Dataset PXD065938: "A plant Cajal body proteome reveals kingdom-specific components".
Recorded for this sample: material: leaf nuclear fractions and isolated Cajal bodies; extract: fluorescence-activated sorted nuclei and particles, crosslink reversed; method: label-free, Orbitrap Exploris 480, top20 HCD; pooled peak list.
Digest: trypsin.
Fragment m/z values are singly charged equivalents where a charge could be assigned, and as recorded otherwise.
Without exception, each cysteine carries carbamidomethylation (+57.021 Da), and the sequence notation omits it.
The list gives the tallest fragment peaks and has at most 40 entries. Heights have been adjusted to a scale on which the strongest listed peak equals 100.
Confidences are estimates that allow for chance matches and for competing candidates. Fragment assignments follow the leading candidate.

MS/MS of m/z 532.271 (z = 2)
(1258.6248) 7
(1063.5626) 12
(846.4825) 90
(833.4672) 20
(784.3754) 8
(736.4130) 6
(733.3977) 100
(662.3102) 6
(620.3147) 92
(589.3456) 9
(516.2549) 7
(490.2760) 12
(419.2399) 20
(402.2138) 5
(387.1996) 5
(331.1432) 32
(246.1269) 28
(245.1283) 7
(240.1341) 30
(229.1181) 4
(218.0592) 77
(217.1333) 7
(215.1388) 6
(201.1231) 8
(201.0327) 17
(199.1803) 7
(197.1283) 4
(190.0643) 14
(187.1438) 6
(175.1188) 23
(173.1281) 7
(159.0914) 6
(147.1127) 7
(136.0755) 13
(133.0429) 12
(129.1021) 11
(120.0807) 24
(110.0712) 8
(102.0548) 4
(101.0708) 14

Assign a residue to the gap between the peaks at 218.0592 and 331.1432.
For a gap of 113.0840, the match is leucine or isoleucine (L/I), with residue mass 113.0841.

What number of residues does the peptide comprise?
Its length is 9 residues.

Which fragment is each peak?
175.1188 is y1 +R, 419.2399 is y3 +PF, 620.3147 is y5 +SN, 733.3977 is y6 +L, 846.4825 is y7 +L, 218.0592 is b2 +GC, 331.1432 is b3 +L, 402.2138 is y3-NH3, 516.2549 is y4-NH3, 190.0643 is a2, 173.1281 is int(LS-CO), 201.1231 is int(LS), 217.1333 is int(PF-CO), 245.1283 is int(PF), 120.0807 is imm. F, 133.0429 is imm. C(cam)

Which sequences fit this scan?
#1 GCLLSNPFR: 99%

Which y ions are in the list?
y1, y3, y5, y6 and y7.

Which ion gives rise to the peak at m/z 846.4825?
You are looking at y7 at m/z 846.4825, which corresponds to the last 7 residues (LLSNPFR), charge 1+.

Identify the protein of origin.
Sister chromatid cohesion protein PDS5 homolog B isoform X1 (LOC104231552, A0A1U7WZM7, Nicotiana sylvestris), residues 332 to 340 (shared; other genes: 2).

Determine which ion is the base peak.
m/z 733.3977 is assigned as y6, that is, the last 6 residues (LSNPFR), charge 1+.